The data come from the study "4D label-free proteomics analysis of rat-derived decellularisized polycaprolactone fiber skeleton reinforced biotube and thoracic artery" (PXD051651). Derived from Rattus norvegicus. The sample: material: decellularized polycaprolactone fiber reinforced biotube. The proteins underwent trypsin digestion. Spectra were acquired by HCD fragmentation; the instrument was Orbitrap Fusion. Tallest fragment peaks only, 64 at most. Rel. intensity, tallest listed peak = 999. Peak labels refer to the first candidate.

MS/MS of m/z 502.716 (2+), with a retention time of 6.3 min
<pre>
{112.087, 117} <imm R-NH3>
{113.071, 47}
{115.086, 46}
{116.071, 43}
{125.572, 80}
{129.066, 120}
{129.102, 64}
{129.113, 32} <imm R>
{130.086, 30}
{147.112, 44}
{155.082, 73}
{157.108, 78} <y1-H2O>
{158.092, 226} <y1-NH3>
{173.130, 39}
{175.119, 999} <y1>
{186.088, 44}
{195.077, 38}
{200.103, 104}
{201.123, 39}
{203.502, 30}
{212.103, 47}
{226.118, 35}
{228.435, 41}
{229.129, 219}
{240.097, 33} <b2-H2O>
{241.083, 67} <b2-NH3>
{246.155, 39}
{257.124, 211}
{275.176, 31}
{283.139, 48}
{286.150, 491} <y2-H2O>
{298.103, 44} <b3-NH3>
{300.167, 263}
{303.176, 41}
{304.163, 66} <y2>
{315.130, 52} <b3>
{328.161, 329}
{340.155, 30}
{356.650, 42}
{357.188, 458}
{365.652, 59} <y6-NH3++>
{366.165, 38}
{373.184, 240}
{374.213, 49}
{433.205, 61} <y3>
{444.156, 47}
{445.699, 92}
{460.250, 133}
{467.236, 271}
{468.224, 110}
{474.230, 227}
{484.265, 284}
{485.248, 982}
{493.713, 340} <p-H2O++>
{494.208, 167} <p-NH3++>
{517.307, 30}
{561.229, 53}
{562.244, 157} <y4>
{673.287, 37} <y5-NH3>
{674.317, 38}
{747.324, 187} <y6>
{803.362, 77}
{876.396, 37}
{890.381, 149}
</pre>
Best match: QEGQEEER
Estimated confidence: confident
Mods: none
Molecular formula: C38H61N13O19
Monoisotopic mass: 1003.4207 Da
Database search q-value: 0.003
Source protein: Coagulation factor XIII A chain (F13a1, O08619)
Position in protein: 485-492
Specificity: one end was not made by the enzyme
Residues whose order the peaks leave open: Q1-E2